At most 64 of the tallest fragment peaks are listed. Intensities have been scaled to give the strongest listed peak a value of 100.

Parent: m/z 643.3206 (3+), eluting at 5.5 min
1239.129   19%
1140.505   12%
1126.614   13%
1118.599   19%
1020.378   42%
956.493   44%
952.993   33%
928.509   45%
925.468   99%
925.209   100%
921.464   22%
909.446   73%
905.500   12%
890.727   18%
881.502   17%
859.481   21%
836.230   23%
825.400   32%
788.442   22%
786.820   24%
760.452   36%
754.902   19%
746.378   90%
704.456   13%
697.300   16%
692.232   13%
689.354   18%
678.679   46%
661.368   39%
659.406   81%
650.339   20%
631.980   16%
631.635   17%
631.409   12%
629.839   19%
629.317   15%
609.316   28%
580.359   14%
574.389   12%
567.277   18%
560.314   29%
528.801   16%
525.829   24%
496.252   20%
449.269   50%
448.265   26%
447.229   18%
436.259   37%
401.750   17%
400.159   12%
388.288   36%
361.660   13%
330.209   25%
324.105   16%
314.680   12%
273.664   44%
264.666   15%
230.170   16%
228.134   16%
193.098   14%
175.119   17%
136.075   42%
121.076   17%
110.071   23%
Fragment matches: 136.075 immonium Y, 175.119 y1, 447.229 y4, 449.269 b2, 560.314 y5, 631.409 a4, 659.406 b4, 689.354 y6, 746.378 y7, 760.452 a5, 788.442 b5, 859.481 b6, 909.446 y8, 1140.505 y10
Candidate peptides:
#1 (+304.21)-SGPLEAC(+57.02)YGELGQSR (confidence 0.99)
PTMs: a TMTpro tag on the N-terminus and carbamidomethylation on C7
Source protein: Myotubularin-related protein 10 (MTMR10, Q9NXD2)
Species: Homo sapiens
Stretches of unproven order: S1-G2, P3-L4, G12-S14

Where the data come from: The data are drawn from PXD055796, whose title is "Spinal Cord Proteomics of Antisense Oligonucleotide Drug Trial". The sample material stems from Homo sapiens. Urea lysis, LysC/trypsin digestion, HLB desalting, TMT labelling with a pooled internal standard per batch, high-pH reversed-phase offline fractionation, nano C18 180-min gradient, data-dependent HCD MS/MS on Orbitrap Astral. Sample conditions: run type: fraction series; material: spinal cord tissue; extract: high-pH reversed-phase peptide fraction; fraction: 62. The proteins were cleaved with trypsin. Tandem mass spectra were obtained on Orbitrap Astral by means of HCD fragmentation.